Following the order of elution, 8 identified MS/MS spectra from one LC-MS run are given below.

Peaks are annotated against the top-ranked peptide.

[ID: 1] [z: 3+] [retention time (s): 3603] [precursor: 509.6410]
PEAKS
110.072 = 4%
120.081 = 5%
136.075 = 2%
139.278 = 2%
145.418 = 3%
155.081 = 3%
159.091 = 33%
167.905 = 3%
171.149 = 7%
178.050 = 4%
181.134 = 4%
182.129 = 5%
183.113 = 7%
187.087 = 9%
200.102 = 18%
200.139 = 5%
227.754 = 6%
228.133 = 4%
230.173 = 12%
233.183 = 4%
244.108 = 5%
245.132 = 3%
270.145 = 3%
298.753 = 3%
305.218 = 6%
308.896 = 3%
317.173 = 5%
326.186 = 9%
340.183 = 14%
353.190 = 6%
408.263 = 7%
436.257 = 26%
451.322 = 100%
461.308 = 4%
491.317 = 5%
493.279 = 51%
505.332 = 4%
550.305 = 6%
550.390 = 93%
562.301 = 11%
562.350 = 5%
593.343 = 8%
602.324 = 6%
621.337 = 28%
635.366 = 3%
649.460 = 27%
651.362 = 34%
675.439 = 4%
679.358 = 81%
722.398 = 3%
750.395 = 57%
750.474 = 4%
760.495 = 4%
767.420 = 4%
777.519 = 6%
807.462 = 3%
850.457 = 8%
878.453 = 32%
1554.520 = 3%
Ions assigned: immonium W at 159.091 | int(AQ) at 200.102 | int(QV-CO) at 200.139 | int(QV) at 228.133 | int(GW) at 244.108 | tag ion at 305.218 | a1 at 408.263 | b1 at 436.257 | y1 at 451.322 | b2 at 493.279 | y2 at 550.390 | y3 at 649.460 | a3 at 651.362 | b3 at 679.358 | a4 at 722.398 | b4 at 750.395 | y4-NH3 at 760.495 | y4 at 777.519 | a5 at 850.457 | b5 at 878.453
Rank 1: [+304.2071]-MGWAQVVK[+304.2071]
Estimated confidence: confident
Precursor error: +5.0 ppm
Bond coverage: 7 of 7
Neutral mass: 1525.901 Da

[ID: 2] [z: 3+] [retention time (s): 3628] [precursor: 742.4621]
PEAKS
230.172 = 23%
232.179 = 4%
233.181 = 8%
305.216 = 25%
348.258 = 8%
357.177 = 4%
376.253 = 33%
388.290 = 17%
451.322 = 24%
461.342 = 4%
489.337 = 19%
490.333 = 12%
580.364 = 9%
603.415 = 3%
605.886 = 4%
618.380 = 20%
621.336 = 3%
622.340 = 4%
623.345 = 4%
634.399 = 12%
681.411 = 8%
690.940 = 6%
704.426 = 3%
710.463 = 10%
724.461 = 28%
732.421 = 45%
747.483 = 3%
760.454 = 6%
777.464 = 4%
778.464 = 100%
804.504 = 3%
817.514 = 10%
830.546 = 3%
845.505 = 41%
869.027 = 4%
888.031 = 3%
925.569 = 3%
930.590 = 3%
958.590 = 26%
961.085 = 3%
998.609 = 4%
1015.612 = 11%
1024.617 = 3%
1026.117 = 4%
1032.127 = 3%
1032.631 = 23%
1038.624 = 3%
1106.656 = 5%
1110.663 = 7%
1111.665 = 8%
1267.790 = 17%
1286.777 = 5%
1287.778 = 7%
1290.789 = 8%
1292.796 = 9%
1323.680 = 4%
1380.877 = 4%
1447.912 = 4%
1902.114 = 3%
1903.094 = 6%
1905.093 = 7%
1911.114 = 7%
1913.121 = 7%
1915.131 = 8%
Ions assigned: tag ion at 305.216 | a1 at 348.258 | int(IEN) at 357.177 | b1 at 376.253 | y1 at 451.322 | a2 at 461.342 | b2 at 489.337 | int(GK[+304.2071]) at 490.333 | y2 at 580.364 | int(IGK[+304.2071]) at 603.415 | y5(2+) at 605.886 | b3 at 618.380 | y6(2+) at 634.399 | y3 at 681.411 | y7(2+) at 690.940 | a4 at 704.426 | b8(2+) at 724.461 | b4 at 732.421 | y8(2+) at 747.483 | y4-H2O at 760.454 | y4 at 778.464 | y9(2+) at 804.504 | a5 at 817.514 | b5 at 845.505 | y10(2+) at 869.027 | b11(2+) at 888.031 | y11(2+) at 925.569 | b6 at 958.590 | b7 at 1015.612 | y6 at 1267.790 | y7 at 1380.877 | b8 at 1447.912
Rank 1: [+304.2071]-AIENLIGK[+304.2071]PTEK[+304.2071]
Estimated confidence: confident
Precursor error: +1.4 ppm
Bond coverage: 11 of 11
Neutral mass: 2224.364 Da

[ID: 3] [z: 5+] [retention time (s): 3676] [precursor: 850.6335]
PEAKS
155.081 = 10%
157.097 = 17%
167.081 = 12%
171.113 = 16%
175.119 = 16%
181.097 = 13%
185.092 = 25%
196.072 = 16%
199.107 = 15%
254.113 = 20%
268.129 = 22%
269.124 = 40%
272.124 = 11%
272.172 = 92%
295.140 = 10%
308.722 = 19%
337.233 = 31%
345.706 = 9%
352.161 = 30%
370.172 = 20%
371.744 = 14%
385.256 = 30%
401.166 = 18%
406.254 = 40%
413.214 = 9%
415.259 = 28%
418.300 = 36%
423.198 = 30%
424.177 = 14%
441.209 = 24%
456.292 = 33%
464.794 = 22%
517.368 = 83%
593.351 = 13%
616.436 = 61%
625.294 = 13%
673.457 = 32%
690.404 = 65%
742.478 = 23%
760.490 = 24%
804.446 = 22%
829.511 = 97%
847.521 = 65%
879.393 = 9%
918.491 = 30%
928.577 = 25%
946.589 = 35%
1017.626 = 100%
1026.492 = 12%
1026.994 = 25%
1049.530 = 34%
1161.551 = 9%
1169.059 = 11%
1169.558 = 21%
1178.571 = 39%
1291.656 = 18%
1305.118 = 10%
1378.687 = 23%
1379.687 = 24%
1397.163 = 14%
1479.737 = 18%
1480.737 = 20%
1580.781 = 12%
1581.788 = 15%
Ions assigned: int(PG) at 155.081 | int(VG) at 157.097 | int(PS-H2O) at 167.081 | int(VA) at 171.113 | y1 at 175.119 | int(PT-H2O) at 181.097 | int(PS) at 185.092 | int(PT) at 199.107 | int(SPS-H2O) at 254.113 | int(PGN) at 269.124 | int(SPS) at 272.124 | y2 at 272.172 | y6(2+) at 345.706 | int(PGNT) at 370.172 | y3 at 385.256 | int(PTSD) at 401.166 | b1 at 418.300 | int(PGNTA) at 441.209 | y4 at 456.292 | b2 at 517.368 | y5 at 593.351 | b3 at 616.436 | b4 at 673.457 | y6 at 690.404 | b5-H2O at 742.478 | b5 at 760.490 | y7 at 804.446 | b6-H2O at 829.511 | b6 at 847.521 | y8 at 918.491 | b7-H2O at 928.577 | b7 at 946.589 | b8 at 1017.626 | y19(2+) at 1026.492 | y19(2+) isotope at 1026.994 | y9 at 1049.530 | y10-NH3 at 1161.551 | y22(2+) at 1169.059 | y22(2+) isotope at 1169.558 | y10 at 1178.571 | y11 at 1291.656 | y12 at 1378.687 | y12 isotope at 1379.687 | y13 at 1479.737 | y13 isotope at 1480.737 | y14 at 1580.781 | y14 isotope at 1581.788
Rank 1: [+304.2071]-IVVGSSVAPGNTAPSPSSPTSPTSDATTSLEMNNPHAIPR
Estimated confidence: confident
Precursor error: +0.4 ppm
Bond coverage: 24 of 39
Neutral mass: 4248.131 Da

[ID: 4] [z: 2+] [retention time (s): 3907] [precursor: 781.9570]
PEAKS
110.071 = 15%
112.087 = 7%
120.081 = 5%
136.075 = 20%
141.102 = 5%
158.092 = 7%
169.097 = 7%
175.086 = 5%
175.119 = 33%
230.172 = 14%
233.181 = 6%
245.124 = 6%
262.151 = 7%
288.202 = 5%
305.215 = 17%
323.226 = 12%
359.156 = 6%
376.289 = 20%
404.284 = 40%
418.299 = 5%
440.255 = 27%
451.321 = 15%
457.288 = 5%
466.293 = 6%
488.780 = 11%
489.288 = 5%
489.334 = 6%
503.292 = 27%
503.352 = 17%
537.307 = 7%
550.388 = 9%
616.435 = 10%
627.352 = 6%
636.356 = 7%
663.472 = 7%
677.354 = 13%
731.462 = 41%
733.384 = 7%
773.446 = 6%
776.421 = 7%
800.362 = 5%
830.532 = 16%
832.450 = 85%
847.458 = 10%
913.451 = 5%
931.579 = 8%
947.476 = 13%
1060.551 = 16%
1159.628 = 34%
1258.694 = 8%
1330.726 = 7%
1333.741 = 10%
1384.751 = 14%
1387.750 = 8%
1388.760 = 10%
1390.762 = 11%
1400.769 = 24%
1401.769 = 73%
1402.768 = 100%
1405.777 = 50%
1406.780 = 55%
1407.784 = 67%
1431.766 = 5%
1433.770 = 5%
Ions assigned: immonium R-NH3 at 112.087 | y1-NH3 at 158.092 | y1 at 175.119 | y2-NH3 at 245.124 | y2 at 262.151 | tag ion at 305.215 | int(TEQ) at 359.156 | a1 at 376.289 | b1 at 404.284 | y4 at 503.292 | b2 at 503.352 | b3 at 616.435 | b4 at 731.462 | y6 at 733.384 | parent-NH3(2+) at 773.446 | b5 at 830.532 | y7 at 832.450 | b6 at 931.579 | y8 at 947.476 | y10 at 1159.628
Rank 1: [+304.2071]-VVLDVTEQISR
Estimated confidence: confident
Precursor error: -0.4 ppm
Bond coverage: 9 of 10
Neutral mass: 1561.899 Da

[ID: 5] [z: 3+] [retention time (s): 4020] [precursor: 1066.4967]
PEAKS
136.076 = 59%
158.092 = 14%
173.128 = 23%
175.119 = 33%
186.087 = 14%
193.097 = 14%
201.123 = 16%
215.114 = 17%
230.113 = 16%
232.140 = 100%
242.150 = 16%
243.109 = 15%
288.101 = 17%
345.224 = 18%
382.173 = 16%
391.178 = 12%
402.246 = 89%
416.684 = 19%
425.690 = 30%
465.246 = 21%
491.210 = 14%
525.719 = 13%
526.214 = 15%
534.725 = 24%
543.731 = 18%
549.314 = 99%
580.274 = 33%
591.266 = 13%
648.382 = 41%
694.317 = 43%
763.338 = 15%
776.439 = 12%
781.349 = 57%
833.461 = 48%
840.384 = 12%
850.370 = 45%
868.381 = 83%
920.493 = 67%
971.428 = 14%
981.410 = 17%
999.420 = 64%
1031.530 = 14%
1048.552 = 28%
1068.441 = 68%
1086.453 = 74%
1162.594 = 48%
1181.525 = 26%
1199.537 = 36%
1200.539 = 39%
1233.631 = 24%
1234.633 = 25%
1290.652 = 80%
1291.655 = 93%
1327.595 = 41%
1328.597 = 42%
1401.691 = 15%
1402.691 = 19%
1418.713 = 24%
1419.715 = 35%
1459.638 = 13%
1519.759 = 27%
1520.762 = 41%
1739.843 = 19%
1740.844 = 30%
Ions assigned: immonium Y at 136.076 | y1-NH3 at 158.092 | int(SL-CO) at 173.128 | y1 at 175.119 | int(QG) at 186.087 | int(SL) at 201.123 | y2-NH3 at 215.114 | int(TQ) at 230.113 | y2 at 232.140 | int(LQ) at 242.150 | int(NQ) at 243.109 | y3 at 345.224 | y4 at 402.246 | b1 at 465.246 | y5 at 549.314 | b2 at 580.274 | y6 at 648.382 | b3 at 694.317 | b4-H2O at 763.338 | y7 at 776.439 | b4 at 781.349 | y8 at 833.461 | a5 at 840.384 | b5-H2O at 850.370 | b5 at 868.381 | y9 at 920.493 | a6 at 971.428 | b6-H2O at 981.410 | b6 at 999.420 | y10-NH3 at 1031.530 | y10 at 1048.552 | b7-H2O at 1068.441 | b7 at 1086.453 | y11 at 1162.594 | b8-H2O at 1181.525 | b8 at 1199.537 | b8 isotope at 1200.539 | y12 at 1233.631 | y12 isotope at 1234.633 | y13 at 1290.652 | y13 isotope at 1291.655 | b9 at 1327.595 | b9 isotope at 1328.597 | y14-NH3 at 1401.691 | y14-NH3 isotope at 1402.691 | y14 at 1418.713 | y14 isotope at 1419.715 | y15 at 1519.759 | y15 isotope at 1520.762 | y17 at 1739.843 | y17 isotope at 1740.844
Rank 1: [+304.2071]-C[+57.0215]DNSSMSLQMGYTQGANQSGQVFGLGR
Estimated confidence: confident
Precursor error: +0.7 ppm
Bond coverage: 25 of 26
Neutral mass: 3196.468 Da

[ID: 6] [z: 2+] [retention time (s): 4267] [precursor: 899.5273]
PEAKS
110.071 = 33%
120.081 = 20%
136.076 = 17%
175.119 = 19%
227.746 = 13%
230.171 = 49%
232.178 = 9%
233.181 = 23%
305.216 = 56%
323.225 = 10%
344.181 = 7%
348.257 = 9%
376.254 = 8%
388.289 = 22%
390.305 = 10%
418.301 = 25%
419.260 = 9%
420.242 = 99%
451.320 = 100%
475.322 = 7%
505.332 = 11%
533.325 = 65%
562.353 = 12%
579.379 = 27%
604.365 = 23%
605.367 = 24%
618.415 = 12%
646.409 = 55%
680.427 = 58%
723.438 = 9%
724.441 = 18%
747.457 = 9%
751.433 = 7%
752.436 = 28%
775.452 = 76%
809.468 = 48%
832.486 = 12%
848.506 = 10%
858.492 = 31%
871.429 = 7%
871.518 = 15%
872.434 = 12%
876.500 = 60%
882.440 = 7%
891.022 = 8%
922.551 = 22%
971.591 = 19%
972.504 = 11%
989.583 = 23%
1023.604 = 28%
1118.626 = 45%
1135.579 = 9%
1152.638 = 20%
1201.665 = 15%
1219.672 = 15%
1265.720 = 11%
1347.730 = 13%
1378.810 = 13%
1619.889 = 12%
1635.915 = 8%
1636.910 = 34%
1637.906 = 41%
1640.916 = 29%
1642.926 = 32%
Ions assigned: tag ion at 305.216 | int(LET) at 344.181 | b1 at 420.242 | y1 at 451.320 | a2 at 505.332 | b2 at 533.325 | y2-NH3 at 562.353 | y2 at 579.379 | a3 at 618.415 | b3 at 646.409 | y3 at 680.427 | a4 at 747.457 | b4 at 775.452 | y4 at 809.468 | a5 at 848.506 | b5-H2O at 858.492 | b5 at 876.500 | y5 at 922.551 | b6 at 989.583 | y6 at 1023.604 | b7 at 1118.626 | y7 at 1152.638 | b8-H2O at 1201.665 | b8 at 1219.672 | y8 at 1265.720 | b9 at 1347.730 | y9 at 1378.810
Rank 1: [+304.2071]-DLLETIETQK[+304.2071]
Estimated confidence: confident
Precursor error: +1.1 ppm
Bond coverage: 9 of 9
Neutral mass: 1797.040 Da

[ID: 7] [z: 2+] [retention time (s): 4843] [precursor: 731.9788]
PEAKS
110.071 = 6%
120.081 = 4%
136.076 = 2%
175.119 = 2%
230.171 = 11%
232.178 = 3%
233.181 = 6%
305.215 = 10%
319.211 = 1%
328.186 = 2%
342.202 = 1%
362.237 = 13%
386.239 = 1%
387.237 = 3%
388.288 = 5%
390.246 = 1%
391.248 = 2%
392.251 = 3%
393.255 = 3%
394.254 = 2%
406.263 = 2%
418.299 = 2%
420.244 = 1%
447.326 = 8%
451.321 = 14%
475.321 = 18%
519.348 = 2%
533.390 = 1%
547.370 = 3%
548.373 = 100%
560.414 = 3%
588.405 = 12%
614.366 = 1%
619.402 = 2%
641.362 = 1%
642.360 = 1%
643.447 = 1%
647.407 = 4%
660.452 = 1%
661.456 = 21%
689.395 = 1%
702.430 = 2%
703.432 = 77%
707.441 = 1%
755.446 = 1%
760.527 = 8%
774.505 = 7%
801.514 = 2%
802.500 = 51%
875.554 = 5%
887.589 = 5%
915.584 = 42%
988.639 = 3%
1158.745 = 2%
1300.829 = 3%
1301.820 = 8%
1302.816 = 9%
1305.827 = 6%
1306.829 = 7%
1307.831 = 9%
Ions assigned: tag ion at 305.215 | int(LDV) at 328.186 | int(LLD) at 342.202 | b1 at 362.237 | a2 at 447.326 | y1 at 451.321 | b2 at 475.321 | y2 at 548.373 | a3 at 560.414 | b3 at 588.405 | y3-H2O at 643.447 | y3 at 661.456 | b4 at 703.432 | y4 at 760.527 | a5 at 774.505 | b5 at 802.500 | y5 at 875.554 | a6 at 887.589 | b6 at 915.584 | y6 at 988.639
Rank 1: [+304.2071]-GLLDVLPK[+304.2071]
Estimated confidence: confident
Precursor error: +1.0 ppm
Bond coverage: 7 of 7
Neutral mass: 1461.943 Da

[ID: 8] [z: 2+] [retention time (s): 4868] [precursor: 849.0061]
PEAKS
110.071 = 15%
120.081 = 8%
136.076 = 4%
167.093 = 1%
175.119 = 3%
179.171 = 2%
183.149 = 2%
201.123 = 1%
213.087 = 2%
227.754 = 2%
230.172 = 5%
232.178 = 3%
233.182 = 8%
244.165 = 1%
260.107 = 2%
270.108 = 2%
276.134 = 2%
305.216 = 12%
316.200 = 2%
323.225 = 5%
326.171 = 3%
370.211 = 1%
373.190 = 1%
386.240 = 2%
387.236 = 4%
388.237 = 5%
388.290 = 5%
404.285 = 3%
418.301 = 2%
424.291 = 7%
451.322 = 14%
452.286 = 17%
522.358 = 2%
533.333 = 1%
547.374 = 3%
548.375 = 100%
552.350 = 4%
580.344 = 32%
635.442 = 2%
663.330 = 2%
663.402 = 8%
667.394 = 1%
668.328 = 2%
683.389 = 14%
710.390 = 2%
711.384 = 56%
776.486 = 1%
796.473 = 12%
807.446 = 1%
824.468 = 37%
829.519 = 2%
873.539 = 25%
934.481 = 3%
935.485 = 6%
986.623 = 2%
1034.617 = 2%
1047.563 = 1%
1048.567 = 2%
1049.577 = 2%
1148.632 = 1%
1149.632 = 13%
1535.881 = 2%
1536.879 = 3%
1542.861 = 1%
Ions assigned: immonium F at 120.081 | int(DP) at 213.087 | int(QM) at 260.107 | tag ion at 305.216 | int(PLD) at 326.171 | int(QMI) at 373.190 | a1 at 424.291 | y1 at 451.322 | b1 at 452.286 | y2 at 548.375 | a2 at 552.350 | b2 at 580.344 | y3 at 663.402 | a3 at 683.389 | b3 at 711.384 | y4 at 776.486 | a4 at 796.473 | b4-NH3 at 807.446 | b4 at 824.468 | y5 at 873.539 | y6 at 986.623 | b7 at 1149.632
Rank 1: [+304.2071]-FQMIPLDPK[+304.2071]
Estimated confidence: confident
Precursor error: +5.7 ppm
Bond coverage: 8 of 8
Neutral mass: 1695.998 Da

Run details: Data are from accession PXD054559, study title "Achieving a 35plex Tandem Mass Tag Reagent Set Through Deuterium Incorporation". Biological source: Homo sapiens. Conditions of this sample: material: cells. enzyme=trypsin. Fragment ions were generated by HCD.